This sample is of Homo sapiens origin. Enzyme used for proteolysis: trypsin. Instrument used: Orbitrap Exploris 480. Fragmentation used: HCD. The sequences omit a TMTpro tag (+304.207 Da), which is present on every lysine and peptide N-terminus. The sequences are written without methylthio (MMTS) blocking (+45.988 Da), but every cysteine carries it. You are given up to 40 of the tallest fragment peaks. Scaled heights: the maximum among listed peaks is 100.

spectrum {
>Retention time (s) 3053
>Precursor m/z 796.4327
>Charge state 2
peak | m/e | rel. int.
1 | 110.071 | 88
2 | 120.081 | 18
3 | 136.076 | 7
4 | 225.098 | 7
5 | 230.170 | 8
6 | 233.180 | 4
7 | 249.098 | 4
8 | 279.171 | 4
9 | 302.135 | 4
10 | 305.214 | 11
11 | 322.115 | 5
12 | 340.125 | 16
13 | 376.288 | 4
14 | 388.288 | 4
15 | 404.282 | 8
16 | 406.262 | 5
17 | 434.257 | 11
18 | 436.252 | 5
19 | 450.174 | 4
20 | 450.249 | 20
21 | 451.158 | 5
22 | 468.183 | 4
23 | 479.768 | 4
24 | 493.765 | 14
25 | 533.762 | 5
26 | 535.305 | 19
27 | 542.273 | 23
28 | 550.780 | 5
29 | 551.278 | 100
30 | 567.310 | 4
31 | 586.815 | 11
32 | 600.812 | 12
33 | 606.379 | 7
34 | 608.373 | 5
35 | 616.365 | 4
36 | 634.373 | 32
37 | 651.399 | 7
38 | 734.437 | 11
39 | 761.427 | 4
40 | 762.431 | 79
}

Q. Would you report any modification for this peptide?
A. Nope.

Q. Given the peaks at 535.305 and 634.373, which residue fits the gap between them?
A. Taking the difference yields 99.068, in agreement with valine (V), residue mass 99.068.

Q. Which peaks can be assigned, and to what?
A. 110.071 (H immonium), 120.081 (F immonium), 225.098 (int(HS)), 279.171 (y2), 302.135 (int(SDV)), 305.214 (intact tag), 322.115 (int(HSD-H2O)), 340.125 (int(HSD)), 406.262 (a1), 434.257 (b1), 450.249 (b5^2), 468.183 (int(QHSD)), 493.765 (b6^2), 535.305 (b2), 542.273 (b7-H2O^2), 551.278 (b7^2), 600.812 (b8^2), 606.379 (a3), 616.365 (b3-H2O), 634.373 (b3), 734.437 (a4), 762.431 (b4)

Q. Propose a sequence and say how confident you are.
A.
1. ETVQHSDVLFL [very high]

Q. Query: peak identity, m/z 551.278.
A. m/z 551.278 represents b7^2, namely the first 7 residues (ETVQHSD), charge 2+.

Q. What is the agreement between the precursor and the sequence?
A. Compared with the calculated m/z (796.4362), the error amounts to -4.4 ppm.